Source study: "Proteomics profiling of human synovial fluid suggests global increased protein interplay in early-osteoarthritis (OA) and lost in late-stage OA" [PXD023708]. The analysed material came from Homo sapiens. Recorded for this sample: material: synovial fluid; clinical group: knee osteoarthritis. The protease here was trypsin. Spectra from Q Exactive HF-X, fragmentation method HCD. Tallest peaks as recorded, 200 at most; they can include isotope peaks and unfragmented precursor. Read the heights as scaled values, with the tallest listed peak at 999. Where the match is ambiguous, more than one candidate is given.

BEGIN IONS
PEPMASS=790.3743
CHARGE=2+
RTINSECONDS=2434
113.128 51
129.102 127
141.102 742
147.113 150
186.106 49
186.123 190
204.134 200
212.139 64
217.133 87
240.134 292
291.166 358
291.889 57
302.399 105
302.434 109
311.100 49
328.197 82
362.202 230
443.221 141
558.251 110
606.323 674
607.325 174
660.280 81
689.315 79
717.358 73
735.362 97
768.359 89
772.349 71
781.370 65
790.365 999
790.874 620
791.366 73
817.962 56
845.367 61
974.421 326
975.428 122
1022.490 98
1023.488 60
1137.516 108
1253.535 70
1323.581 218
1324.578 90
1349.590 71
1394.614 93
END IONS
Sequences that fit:
  [Carbamidomethyl]-KAADDTWEPFASGK (0.50)
  K[Carbamidomethyl]AADDTWEPFASGK (0.40)
Precursor neutral mass: 1578.734 Da
Assigned peaks (top candidate): y1+ 147.113, y2+ 204.134, y3+ 291.166, y4+ 362.202, y6+ 606.323, y7+ 735.362, y9+ 1022.490, y10+ 1137.516, y12+ 1323.581, y13+ 1394.614, b1+ 186.123, b3+ 328.197, b4+ 443.221, b5+ 558.251, b8+ 974.421, y1-H2O+ 129.102, y7-H2O+ 717.358, b2-NH3+ 240.134, parent-H2O++ 781.370, parent++ 790.365, y6+ isotope 607.325, parent++ isotope 790.874, b8+ isotope 975.428, y9+ isotope 1023.488, y12+ isotope 1324.578